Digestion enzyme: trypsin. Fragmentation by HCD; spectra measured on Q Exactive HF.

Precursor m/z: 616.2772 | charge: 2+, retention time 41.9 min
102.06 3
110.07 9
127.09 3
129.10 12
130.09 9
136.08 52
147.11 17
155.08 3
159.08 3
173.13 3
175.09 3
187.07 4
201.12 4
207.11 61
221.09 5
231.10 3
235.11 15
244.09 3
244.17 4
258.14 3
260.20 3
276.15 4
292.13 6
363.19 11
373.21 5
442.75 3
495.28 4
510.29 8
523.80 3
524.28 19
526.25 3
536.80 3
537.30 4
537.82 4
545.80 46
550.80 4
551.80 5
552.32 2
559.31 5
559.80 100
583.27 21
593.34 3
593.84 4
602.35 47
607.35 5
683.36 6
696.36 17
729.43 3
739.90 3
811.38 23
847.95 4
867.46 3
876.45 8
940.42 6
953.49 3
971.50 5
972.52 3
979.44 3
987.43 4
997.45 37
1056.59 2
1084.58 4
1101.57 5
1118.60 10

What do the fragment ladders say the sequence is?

The precursor m/z of 616.2772 at charge 2+ translates to a neutral mass of 1230.540 Da.

Reading from the C-terminal end, the y series starts at water plus a proton (19.018):
y1 147.11: +128.09 = K
y2 276.15: +129.04 = E
y3 363.19: +87.04 = S
y4 526.25: +163.06 = Y
y5 583.27: +57.02 = G
y6 696.36: +113.09 = L/I
y7 811.38: +115.02 = a gap consistent with D
y8 940.42: +129.04 = E
y9 997.45: +57.03 = G
Gap between the last y ion and the whole peptide (MH+): 234.10 = a gap that could be A + Y, or F + S, or H + P

b-ion ladder, read starting at the N-terminus, from a single proton (1.007):
b2 235.11: +234.10 = a gap that could be A + Y, or F + S, or H + P
b3 292.13: +57.02 = G

That gives (234.10 Da)GE(115.02 Da)LGYSEK; these steps do not settle the rest. Any L could be I.

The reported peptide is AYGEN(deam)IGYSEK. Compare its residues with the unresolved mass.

- AY: calculated 234.100, observed 234.10
- N(deam): calculated 115.027, observed 115.02
Peptide mass: 1230.540 Da (calculated).

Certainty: 99%
Matched peaks: 147.11 y1 | 276.15 y2 | 363.19 y3 | 526.25 y4 | 583.27 y5 | 696.36 y6 | 811.38 y7 | 940.42 y8 | 997.45 y9 | 235.11 b2 | 292.13 b3 | 129.10 y1-H2O | 130.09 y1-NH3 | 258.14 y2-H2O | 979.44 y9-H2O | 207.11 a2 | 159.08 int(GE-CO) | 187.07 int(GE) | 221.09 int(YG) | 102.06 imm(E) | 136.08 imm(Y)